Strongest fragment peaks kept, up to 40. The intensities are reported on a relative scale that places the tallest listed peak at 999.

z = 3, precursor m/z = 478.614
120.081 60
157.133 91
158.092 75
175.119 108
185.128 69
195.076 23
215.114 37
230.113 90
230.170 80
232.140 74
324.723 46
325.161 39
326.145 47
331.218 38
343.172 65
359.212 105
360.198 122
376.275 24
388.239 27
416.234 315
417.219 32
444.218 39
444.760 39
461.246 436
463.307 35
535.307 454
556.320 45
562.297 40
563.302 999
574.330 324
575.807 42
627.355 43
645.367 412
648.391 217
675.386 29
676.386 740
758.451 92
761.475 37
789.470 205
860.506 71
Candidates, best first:
#1 [TMT6plex]-EGFLLALTQGR	99%
Modified residues: a TMT 6/10/11-plex tag on the N-terminus
Elemental formula: C62[13C]4H109N16[15N]O18
Theoretical neutral mass: 1432.8241 Da
Share of listed intensity explained: 93%
Cleavages seen: 10 of 10
Precursor neutral mass: 1432.820 Da
Residues whose order the peaks leave open: none
Peak annotations:
120.081 60 Imm-F
157.133 91 LA-28 internal
158.092 75 y1-17
175.119 108 y1
185.128 69 LA internal
195.076 23 unknown
215.114 37 y2-17
230.113 90 TQ internal
230.170 80 intact tag
232.140 74 y2
324.723 46 unknown
325.161 39 unknown
326.145 47 unknown
331.218 38 a1
343.172 65 y3-17
359.212 105 b1
360.198 122 y3
376.275 24 unknown
388.239 27 a2
416.234 315 b2
417.219 32 unknown
444.218 39 y4-17
444.760 39 unknown
461.246 436 y4
463.307 35 unknown
535.307 454 a3
556.320 45 y5-18
562.297 40 unknown
563.302 999 b3
574.330 324 y5
575.807 42 unknown
627.355 43 y6-18
645.367 412 y6
648.391 217 a4
675.386 29 unknown
676.386 740 b4
758.451 92 y7
761.475 37 a5
789.470 205 b5
860.506 71 b6

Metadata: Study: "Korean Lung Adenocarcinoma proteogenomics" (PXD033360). Taxonomy: Homo sapiens. For digestion, trypsin was used. Fragmentation by HCD; spectra measured on Q Exactive.